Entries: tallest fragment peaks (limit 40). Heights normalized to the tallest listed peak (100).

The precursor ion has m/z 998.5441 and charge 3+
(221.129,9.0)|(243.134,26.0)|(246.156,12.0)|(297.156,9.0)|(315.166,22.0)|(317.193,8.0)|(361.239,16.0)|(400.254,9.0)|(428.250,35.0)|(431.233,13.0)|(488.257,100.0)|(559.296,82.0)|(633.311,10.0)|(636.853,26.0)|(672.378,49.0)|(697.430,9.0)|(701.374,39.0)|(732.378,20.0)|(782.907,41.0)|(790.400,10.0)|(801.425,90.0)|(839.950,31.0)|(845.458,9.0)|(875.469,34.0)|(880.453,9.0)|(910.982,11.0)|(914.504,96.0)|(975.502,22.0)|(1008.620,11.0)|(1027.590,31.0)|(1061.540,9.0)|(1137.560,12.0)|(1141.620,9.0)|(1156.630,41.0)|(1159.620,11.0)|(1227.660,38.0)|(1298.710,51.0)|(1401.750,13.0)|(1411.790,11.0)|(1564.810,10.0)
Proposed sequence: ISVGAPVYM[Oxidation]AAVIEYLAAEILELAGNAAR with an M+2 precursor
Chance of being right: 0.80
Also possible: ISVGAP[Oxidation]VYMAAVIEYLAAEILELAGNAAR with an M+2 precursor (prob. 0.10)
Taxon: Mus musculus
Peak identities under the best match: y5 = 488.26, y9 = 914.50, y8 = 801.43, y6 = 559.30, y13 = 1298.71, y7 = 672.38, y11 = 1156.63, y12 = 1227.66, b5 = 428.25, y10 = 1027.59, internal IE = 243.13, internal SVGA = 315.17, y4 = 431.23, y2 = 246.16, y14 = 1411.79, a5 = 400.25, y3 = 317.19

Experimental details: The sample analysed here came from Mus musculus. Experimental condition: material: brain. The digesting enzyme was trypsin. Tandem mass spectra were obtained on Q Exactive.